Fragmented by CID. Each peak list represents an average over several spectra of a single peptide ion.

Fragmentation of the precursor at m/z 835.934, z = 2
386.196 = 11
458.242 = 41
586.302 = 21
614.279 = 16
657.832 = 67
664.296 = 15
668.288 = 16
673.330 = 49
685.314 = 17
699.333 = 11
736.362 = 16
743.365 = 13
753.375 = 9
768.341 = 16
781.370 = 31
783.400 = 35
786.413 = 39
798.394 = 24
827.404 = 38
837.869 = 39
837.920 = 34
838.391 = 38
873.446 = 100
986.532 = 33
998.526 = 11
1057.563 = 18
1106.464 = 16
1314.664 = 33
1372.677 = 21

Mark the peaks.
386.196 (b5) | 458.242 (y3) | 586.302 (y4) | 614.279 (b7) | 668.288 (b8-17) | 673.330 (y5) | 685.314 (b8) | 736.362 (y13^2+) | 781.370 (b9-17) | 786.413 (y6) | 798.394 (b9) | 827.404 (precursor-17^2+) | 873.446 (y7) | 986.532 (y8) | 998.526 (b11) | 1057.563 (y9) | 1372.677 (y12)

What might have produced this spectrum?
1) GAAVSNNAISLSQPWR	high

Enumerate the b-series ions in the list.
b5, b7, b8, b9 and b11.

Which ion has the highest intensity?
The annotation at m/z 873.446 is y7, which stands for the last 7 residues (SLSQPWR), charge 1+.